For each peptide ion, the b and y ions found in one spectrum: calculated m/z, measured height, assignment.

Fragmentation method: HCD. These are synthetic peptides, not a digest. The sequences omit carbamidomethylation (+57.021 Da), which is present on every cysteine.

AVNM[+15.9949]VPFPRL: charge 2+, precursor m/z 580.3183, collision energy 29
171.113 [700] = b2
285.156 [1000] = b3
288.203 [100] = y2
315.192 [100] = y5^2
385.256 [800] = y3
432.191 [1899] = b4
495.266 [400] = y8^2
531.260 [600] = b5
532.324 [300] = y4
629.377 [10000] = y5
728.445 [1300] = y6
875.481 [500] = y7
989.524 [900] = y8

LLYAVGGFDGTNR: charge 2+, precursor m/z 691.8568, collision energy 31
175.119 [400] = y1
227.175 [3000] = b2
289.162 [200] = y2
390.239 [1899] = b3
447.231 [2600] = y4
461.276 [1300] = b4
461.723 [400] = y9^2
560.344 [100] = b5
562.258 [600] = y5
709.326 [500] = y6
766.348 [2000] = y7
823.369 [10000] = y8
922.438 [4700] = y9
993.475 [3401] = y10
1156.538 [3000] = y11
1269.622 [200] = y12

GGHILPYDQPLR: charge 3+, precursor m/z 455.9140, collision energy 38
175.119 [5000] = y1
193.132 [1000] = y3^2
252.109 [7900] = b3
288.169 [700] = b6^2
288.203 [1801] = y2
365.193 [6499] = b4
385.256 [10000] = y3
478.277 [5000] = b5
513.314 [3000] = y4
575.330 [1100] = b6
596.311 [500] = b11^2
628.341 [2600] = y5
738.393 [300] = b7
791.405 [500] = y6

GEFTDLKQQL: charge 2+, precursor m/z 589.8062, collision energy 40
132.102 [3086] = y1
187.071 [10000] = b2
260.160 [864] = y2
334.140 [1729] = b3
388.219 [1235] = y3
435.187 [864] = b4
516.314 [4197] = y4
550.214 [617] = b5
629.398 [1729] = y5
663.298 [370] = b6
744.425 [1235] = y6
845.473 [1111] = y7
919.452 [741] = b8

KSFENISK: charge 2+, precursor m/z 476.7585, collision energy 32
147.113 [2100] = y1
216.134 [1500] = b2
234.145 [3999] = y2
347.229 [800] = y3
363.203 [200] = b3
461.272 [1700] = y4
492.245 [400] = b4
590.314 [1200] = y5
606.288 [1100] = b5
719.372 [1200] = b6
737.383 [3601] = y6
806.404 [1400] = b7
824.415 [10000] = y7

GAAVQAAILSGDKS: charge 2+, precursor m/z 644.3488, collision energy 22
106.050 [100] = y1
129.066 [1000] = b2
200.103 [7998] = b3
234.145 [1300] = y2
299.171 [10000] = b4
349.172 [400] = y3
406.193 [2700] = y4
427.230 [3101] = b5
493.225 [5801] = y5
495.267 [1801] = y10^2
498.267 [3000] = b6
544.801 [3000] = y11^2
569.304 [2200] = b7
580.320 [900] = y12^2
591.828 [600] = b13^2
606.309 [3899] = y6
615.838 [200] = y13^2
682.388 [2300] = b8
719.393 [2300] = y7
790.430 [3799] = y8
795.472 [1600] = b9
861.468 [5498] = y9
882.504 [600] = b10
989.526 [7100] = y10
1054.553 [400] = b12
1088.595 [1000] = y11
1159.632 [400] = y12

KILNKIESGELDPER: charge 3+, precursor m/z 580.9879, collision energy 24
175.119 [1212] = y1
242.186 [909] = b2
315.166 [152] = y5^2
355.270 [606] = b3
355.750 [606] = b6^2
401.214 [10000] = y3
420.271 [1061] = b7^2
451.714 [303] = y8^2
463.787 [454] = b8^2
469.313 [454] = b4
492.298 [303] = b9^2
516.241 [2576] = y4
556.819 [2122] = b10^2
572.778 [303] = y10^2
597.408 [757] = b5
613.361 [1212] = b11^2
629.325 [1970] = y5
636.825 [454] = y11^2
670.875 [6816] = b12^2
693.847 [1061] = y12^2
710.492 [303] = b6
750.389 [4546] = y13^2
758.368 [606] = y6
783.922 [303] = b14^2
806.931 [3940] = y14^2
815.389 [909] = y7
839.535 [303] = b7
902.421 [1212] = y8
1031.464 [909] = y9
1144.548 [303] = y10

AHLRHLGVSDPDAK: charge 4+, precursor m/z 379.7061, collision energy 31
147.113 [2500] = y1
209.103 [4099] = b2
215.618 [4800] = y4^2
218.150 [6802] = y2
262.489 [400] = b7^3
308.177 [2300] = b5^2
322.187 [600] = b3
324.523 [300] = b9^3
333.177 [3601] = y3
364.719 [1899] = b6^2
393.230 [10000] = b7^2
430.230 [6299] = y4
442.764 [2200] = b8^2
478.288 [1500] = b4
486.280 [700] = b9^2
543.794 [1801] = b10^2
545.257 [300] = y5
615.347 [3501] = b5
728.431 [500] = b6
785.453 [1300] = b7

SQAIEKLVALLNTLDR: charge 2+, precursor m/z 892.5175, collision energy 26
175.119 [2400] = y1
216.098 [2200] = b2
287.135 [5698] = b3
290.146 [600] = y2
400.219 [3301] = b4
403.230 [200] = y3
504.278 [800] = y4
529.262 [2900] = b5
618.321 [3000] = y5
628.390 [1100] = y11^2
657.357 [1100] = b6
692.912 [1000] = y12^2
731.405 [3401] = y6
749.454 [1700] = y13^2
770.441 [6099] = b7
784.972 [2700] = y14^2
844.489 [4800] = y7
869.509 [5601] = b8
915.526 [10000] = y8
940.546 [2300] = b9
1014.594 [8901] = y9
1053.630 [1600] = b10
1127.678 [6802] = y10
1166.714 [1200] = b11
1255.773 [3201] = y11
1384.816 [3301] = y12
1497.900 [500] = y13
1568.937 [200] = y14
1609.916 [400] = b15

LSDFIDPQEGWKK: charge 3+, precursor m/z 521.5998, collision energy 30
147.113 [1100] = y1
201.123 [2500] = b2
275.208 [600] = y2
316.150 [900] = b3
436.735 [6699] = y7^2
461.287 [300] = y3
463.219 [900] = b4
494.248 [1600] = y8^2
518.309 [1200] = y4
550.790 [1700] = y9^2
576.303 [100] = b5
624.325 [2400] = y10^2
647.351 [1400] = y5
681.838 [3601] = y11^2
691.330 [400] = b6
725.354 [5200] = y12^2
775.410 [600] = y6
872.462 [10000] = y7
987.489 [5200] = y8
1100.573 [1200] = y9

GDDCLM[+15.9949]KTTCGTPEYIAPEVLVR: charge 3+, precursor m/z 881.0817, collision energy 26
175.119 [513] = y1
356.721 [1538] = y6^2
387.271 [385] = y3
392.240 [385] = y7^2
448.113 [256] = b4
486.340 [385] = y4
530.313 [256] = y9^2
561.197 [641] = b5
615.382 [385] = y5
643.361 [7563] = y11^2
678.765 [1282] = b12^2
693.885 [385] = y12^2
708.233 [641] = b6
712.435 [10000] = y6
783.472 [9102] = y7
791.813 [769] = b14^2
836.328 [256] = b7
873.344 [1282] = b15^2
896.556 [5386] = y8
929.886 [641] = b16^2
937.375 [385] = b8
965.405 [769] = b17^2
967.506 [385] = y17^2
1038.423 [897] = b9
1041.024 [513] = y18^2
1059.620 [3589] = y9
1188.662 [1282] = y10
1198.454 [513] = b10
1255.475 [513] = b11
1285.715 [6924] = y11
1356.523 [4102] = b12
1582.618 [256] = b14

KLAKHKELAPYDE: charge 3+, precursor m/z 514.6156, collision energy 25
148.060 [5200] = y1
242.186 [100] = b2
263.087 [5601] = y2
418.261 [500] = b7^2
426.151 [200] = y3
441.318 [300] = b4
474.803 [400] = b8^2
510.322 [3401] = b9^2
523.203 [1100] = y4
558.848 [1000] = b10^2
594.241 [200] = y5
640.380 [8501] = b11^2
650.830 [100] = y11^2
697.893 [10000] = b12^2
707.372 [500] = y12^2
1019.636 [300] = b9

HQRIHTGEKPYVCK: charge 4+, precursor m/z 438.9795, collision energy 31
136.075 [732] = Imm-Y
147.113 [1708] = y1
211.617 [488] = b3^2
266.125 [975] = b2
307.143 [6343] = y2
333.668 [10000] = y5^2
336.688 [2195] = b5^2
363.197 [244] = b9^3
387.212 [732] = b6^2
395.548 [1951] = b10^3
397.715 [488] = y6^2
406.212 [5122] = y3
415.723 [2683] = b7^2
422.226 [975] = b3
449.902 [488] = b11^3
480.244 [8291] = b8^2
482.925 [975] = b12^3
490.747 [244] = y8^2
496.598 [732] = y12^3
536.268 [1219] = b13^3
539.284 [1951] = y13^3
541.271 [732] = y9^2
544.291 [6343] = b9^2
569.275 [6099] = y4
609.800 [488] = y10^2
666.328 [6831] = y5
672.369 [1708] = b5
674.349 [732] = b11^2
723.884 [488] = b12^2
794.423 [488] = y6
959.481 [975] = b8

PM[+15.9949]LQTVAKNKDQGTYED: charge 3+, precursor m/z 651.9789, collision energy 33
134.045 [9780] = y1
245.095 [10000] = b2
263.087 [5000] = y2
358.180 [6958] = b3
426.151 [3044] = y3
486.238 [7393] = b4
500.268 [870] = b9^2
564.316 [652] = b10^2
587.286 [9565] = b5
599.273 [652] = y10^2
621.829 [2610] = b11^2
685.858 [2391] = b12^2
686.354 [5220] = b6
712.278 [870] = y6
714.369 [1740] = b13^2
734.849 [870] = y13^2
757.391 [2174] = b7
764.893 [5435] = b14^2
798.879 [1087] = y14^2
846.425 [4348] = b15^2
855.421 [3696] = y15^2
885.486 [1087] = b8
910.946 [870] = b16^2
928.938 [1522] = y16^2
955.400 [870] = y8
1069.443 [2827] = y9
1197.538 [870] = y10
1268.575 [1740] = y11